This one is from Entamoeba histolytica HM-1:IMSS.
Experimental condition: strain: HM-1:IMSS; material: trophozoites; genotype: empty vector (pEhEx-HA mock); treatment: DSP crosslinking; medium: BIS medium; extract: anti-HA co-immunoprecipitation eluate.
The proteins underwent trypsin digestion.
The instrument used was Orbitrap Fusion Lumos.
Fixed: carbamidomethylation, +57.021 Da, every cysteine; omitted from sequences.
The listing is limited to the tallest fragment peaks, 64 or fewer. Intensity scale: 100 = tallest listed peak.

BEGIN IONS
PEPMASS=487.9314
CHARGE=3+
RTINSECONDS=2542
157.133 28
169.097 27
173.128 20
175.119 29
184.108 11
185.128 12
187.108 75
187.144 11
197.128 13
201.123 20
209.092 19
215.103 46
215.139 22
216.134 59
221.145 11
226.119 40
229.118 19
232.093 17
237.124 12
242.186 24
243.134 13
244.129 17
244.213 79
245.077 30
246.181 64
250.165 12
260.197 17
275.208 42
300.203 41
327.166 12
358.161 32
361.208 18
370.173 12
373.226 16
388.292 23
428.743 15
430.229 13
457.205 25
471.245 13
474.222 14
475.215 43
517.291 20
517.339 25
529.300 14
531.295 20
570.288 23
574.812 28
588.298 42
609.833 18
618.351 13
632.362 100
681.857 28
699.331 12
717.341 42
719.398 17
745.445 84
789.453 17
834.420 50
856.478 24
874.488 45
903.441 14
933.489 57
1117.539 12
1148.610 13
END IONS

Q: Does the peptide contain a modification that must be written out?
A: No, none to report.

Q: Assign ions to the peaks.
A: 173.128 (internal SL-CO), 201.123 (internal SL), 215.139 (internal LE-CO), 216.134 (a2), 226.119 (b2-H2O), 229.118 (internal LD), 232.093 (internal SGS), 242.186 (internal LK), 243.134 (internal LE), 244.129 (b2), 245.077 (internal DE), 250.165 (y4-H2O++), 275.208 (y2), 358.161 (internal ELD), 370.173 (b4-H2O), 373.226 (y6++), 388.292 (y3), 428.743 (y7-H2O++), 457.205 (b5-H2O), 471.245 (internal LELD), 475.215 (b5), 517.339 (y4), 570.288 (b6-H2O), 588.298 (b6), 609.833 (y11++), 632.362 (y5), 699.331 (b7-H2O), 717.341 (b7), 745.445 (y6), 856.478 (y7-H2O), 874.488 (y7)

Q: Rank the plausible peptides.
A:
1) DKSGSLELDELKK (0.99)

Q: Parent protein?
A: Grainin 1 (EHI_167300, C4MAF9), residues 58 to 70.

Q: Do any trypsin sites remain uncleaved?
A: Cleavage was missed after K2 and K12, for a total of 2.

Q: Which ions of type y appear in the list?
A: y2, y3, y4, y5, y6, y7 and y11.

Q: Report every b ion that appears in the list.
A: b2, b5, b6 and b7.